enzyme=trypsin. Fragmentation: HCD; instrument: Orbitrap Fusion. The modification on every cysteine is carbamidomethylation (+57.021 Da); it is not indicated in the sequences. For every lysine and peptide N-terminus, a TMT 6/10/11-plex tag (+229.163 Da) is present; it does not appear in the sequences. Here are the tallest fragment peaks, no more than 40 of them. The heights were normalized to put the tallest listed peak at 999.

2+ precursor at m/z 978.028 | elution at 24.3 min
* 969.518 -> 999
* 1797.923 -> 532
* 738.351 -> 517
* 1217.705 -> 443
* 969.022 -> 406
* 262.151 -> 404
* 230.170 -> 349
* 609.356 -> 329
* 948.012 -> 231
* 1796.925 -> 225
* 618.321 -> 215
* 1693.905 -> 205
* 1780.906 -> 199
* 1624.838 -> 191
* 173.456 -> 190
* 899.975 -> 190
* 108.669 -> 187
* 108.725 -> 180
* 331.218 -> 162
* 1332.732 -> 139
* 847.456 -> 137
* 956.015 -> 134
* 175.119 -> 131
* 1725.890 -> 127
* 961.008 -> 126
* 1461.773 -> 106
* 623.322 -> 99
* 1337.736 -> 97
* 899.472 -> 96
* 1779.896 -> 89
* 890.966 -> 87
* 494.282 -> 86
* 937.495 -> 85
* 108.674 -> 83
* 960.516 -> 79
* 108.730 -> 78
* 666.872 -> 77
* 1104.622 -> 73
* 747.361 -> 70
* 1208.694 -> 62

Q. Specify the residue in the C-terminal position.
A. Arginine [R].

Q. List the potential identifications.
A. TYEDIKENLESR, near certain, 99%

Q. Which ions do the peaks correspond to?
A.
ion	m/z
y1	175.119
whole tag	230.170
y2	262.151
b1	331.218
b2	494.282
y8^2	609.356
y5	618.321
b3	623.322
y9^2	666.872
b4	738.351
y6	747.361
b10^2	847.456
b11^2	890.966
parent-H2O^2	969.022
parent-NH3^2	969.518
y7	1104.622
b6	1208.694
y8	1217.705
y9	1332.732
b7	1337.736
y10	1461.773
y11	1624.838
b10	1693.905

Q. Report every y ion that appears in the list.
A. y1, y2, y5, y6, y7, y8, y9, y10 and y11.

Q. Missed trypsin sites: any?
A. 1 missed, following K6.

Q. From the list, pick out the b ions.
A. b1, b2, b3, b4, b6, b7, b10 and b11.

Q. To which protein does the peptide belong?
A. 3-mercaptopyruvate sulfurtransferase (MPST, P25325), residues 165 to 176.